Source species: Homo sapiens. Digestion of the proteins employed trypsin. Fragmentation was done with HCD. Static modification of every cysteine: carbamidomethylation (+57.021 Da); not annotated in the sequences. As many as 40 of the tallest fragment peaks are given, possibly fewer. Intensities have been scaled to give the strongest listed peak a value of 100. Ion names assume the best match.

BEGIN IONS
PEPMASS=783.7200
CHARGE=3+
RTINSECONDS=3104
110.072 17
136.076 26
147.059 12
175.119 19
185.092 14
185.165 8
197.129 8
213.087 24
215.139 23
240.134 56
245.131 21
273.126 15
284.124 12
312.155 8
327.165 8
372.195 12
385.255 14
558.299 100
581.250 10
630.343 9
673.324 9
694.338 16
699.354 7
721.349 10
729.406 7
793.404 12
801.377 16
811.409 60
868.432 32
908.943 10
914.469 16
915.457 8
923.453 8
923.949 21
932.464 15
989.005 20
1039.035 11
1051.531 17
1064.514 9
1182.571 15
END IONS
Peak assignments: 110.072 is imm(H), 175.119 is y1, 185.092 is internal-DP-CO, 197.129 is internal-TI-H2O, 213.087 is internal-DP, 215.139 is internal-TI, 245.131 is internal-IM, 284.124 is internal-DPA, 327.165 is internal-PQT, 372.195 is y3-H2O, 558.299 is y5, 673.324 is y6, 801.377 is y7, 811.409 is y14++, 868.432 is y15++, 914.469 is y8, 923.453 is y16-H2O++, 923.949 is y16-NH3++, 932.464 is y16++, 989.005 is y17++, 1051.531 is y9, 1182.571 is y10
Candidates: {"[Acetyl]-ACVLQNPQTIMHIQDPASQR": "very high"}
Elemental formula: C98H161N31O32S2 | Monoisotopic mass: 2348.1365 Da | Precursor error: +0.7 ppm | Share of listed intensity explained: 66% | Source protein: NAD kinase (NADK, O95544) | Protein positions: 78-97 | Neutral mass: 2348.138 Da | Order not fixed by the main ion series: A1-V3, P7-I10, P16-Q19